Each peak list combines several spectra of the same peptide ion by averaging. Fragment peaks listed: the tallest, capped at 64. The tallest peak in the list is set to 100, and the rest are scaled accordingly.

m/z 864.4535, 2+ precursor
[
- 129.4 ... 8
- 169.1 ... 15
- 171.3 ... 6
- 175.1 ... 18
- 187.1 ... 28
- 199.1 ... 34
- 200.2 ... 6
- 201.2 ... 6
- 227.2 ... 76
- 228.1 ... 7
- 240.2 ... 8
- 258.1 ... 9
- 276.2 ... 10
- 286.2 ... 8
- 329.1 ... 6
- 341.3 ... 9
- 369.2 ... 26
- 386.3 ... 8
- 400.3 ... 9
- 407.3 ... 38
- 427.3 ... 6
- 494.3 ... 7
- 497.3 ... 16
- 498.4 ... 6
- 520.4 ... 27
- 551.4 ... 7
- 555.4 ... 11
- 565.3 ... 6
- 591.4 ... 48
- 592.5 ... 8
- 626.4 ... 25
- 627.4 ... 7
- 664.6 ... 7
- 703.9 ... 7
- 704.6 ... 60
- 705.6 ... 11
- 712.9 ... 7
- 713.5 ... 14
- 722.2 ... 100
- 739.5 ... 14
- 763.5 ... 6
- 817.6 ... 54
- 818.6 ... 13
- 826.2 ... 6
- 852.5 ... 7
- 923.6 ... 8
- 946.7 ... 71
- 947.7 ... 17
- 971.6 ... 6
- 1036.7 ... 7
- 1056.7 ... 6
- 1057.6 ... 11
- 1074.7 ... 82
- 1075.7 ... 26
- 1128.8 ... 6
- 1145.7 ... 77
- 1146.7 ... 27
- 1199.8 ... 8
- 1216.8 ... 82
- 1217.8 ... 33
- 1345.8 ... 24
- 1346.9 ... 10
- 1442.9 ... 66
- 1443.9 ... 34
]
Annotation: y(1) 175.1 | y(2) 276.2 | y(3) 407.3 | y(4) 520.4 | y(5) 591.4 | y(6) 704.6 | y(7) 817.6 | y(8) 946.7 | y(9) 1074.7 | y(10) 1145.7 | y(11) 1216.8 | y(12) 1345.8 | y(13) 1442.9 | y(13)++ 722.2 | b(2) 187.1 | b(3) 286.2 | y(9)-H2O 1056.7 | y(9)-NH3 1057.6 | y(10)-NH3 1128.8 | y(11)-NH3 1199.8 | y(12)-H2O++ 664.6 | b(2)-H2O 169.1 | b(5)-H2O 494.3 | b(6)-H2O 565.3 | a(6) 555.4 | a(7) 626.4 | a(3) or y(2)-H2O 258.1 | y(5) M+1 592.5 | y(6) M+1 705.6 | y(7) M+1 818.6 | y(8) M+1 947.7 | y(9) M+1 1075.7 | y(10) M+1 1146.7 | y(11) M+1 1217.8 | y(12) M+1 1346.9 | y(13) M+1 1443.9
Top candidate: EGVPEAAQEILAIMTR
Certainty: confident, 99%
Mods: none
Calculated monoisotopic mass: 1726.8924 Da
Bond coverage: 14 of 15
Residues the ladder does not order: E1-G2

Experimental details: Species: Zea mays. Method used for fragmentation: HCD. Fragment masses are of low resolution, good to about 0.5 m/z.